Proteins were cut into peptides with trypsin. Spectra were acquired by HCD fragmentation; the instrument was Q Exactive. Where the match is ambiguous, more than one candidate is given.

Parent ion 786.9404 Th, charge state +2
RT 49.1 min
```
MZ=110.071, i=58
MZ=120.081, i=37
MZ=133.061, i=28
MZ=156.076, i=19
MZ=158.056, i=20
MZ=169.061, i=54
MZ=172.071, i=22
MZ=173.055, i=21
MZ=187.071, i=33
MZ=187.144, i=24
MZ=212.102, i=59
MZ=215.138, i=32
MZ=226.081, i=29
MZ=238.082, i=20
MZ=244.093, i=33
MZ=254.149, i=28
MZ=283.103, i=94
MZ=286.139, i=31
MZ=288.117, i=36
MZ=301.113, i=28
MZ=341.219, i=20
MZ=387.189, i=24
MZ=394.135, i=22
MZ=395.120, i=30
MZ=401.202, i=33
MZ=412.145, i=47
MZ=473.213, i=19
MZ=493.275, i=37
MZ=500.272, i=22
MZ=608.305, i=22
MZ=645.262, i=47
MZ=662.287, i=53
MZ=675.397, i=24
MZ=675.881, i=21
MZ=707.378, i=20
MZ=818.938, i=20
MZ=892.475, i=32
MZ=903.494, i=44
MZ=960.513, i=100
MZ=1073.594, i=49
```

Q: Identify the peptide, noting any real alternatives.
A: {"LTGEVLGPVVDAQFK": "99%"}

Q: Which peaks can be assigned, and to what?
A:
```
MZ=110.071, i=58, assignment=?
MZ=120.081, i=37, assignment=F immonium
MZ=133.061, i=28, assignment=?
MZ=156.076, i=19, assignment=?
MZ=158.056, i=20, assignment=?
MZ=169.061, i=54, assignment=?
MZ=172.071, i=22, assignment=?
MZ=173.055, i=21, assignment=?
MZ=187.071, i=33, assignment=?
MZ=187.144, i=24, assignment=a2
MZ=212.102, i=59, assignment=?
MZ=215.138, i=32, assignment=b2
MZ=226.081, i=29, assignment=?
MZ=238.082, i=20, assignment=?
MZ=244.093, i=33, assignment=?
MZ=254.149, i=28, assignment=b3-H2O
MZ=283.103, i=94, assignment=?
MZ=286.139, i=31, assignment=int GEV
MZ=288.117, i=36, assignment=int TGE
MZ=301.113, i=28, assignment=?
MZ=341.219, i=20, assignment=?
MZ=387.189, i=24, assignment=int TGEV
MZ=394.135, i=22, assignment=?
MZ=395.120, i=30, assignment=?
MZ=401.202, i=33, assignment=b4
MZ=412.145, i=47, assignment=?
MZ=473.213, i=19, assignment=?
MZ=493.275, i=37, assignment=y4
MZ=500.272, i=22, assignment=b5
MZ=608.305, i=22, assignment=y5
MZ=645.262, i=47, assignment=?
MZ=662.287, i=53, assignment=?
MZ=675.397, i=24, assignment=?
MZ=675.881, i=21, assignment=?
MZ=707.378, i=20, assignment=y6
MZ=818.938, i=20, assignment=?
MZ=892.475, i=32, assignment=?
MZ=903.494, i=44, assignment=y8
MZ=960.513, i=100, assignment=y9
MZ=1073.594, i=49, assignment=y10
```

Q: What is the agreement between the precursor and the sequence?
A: The theoretical value, m/z 786.9352, yields a relative error of +6.6 ppm.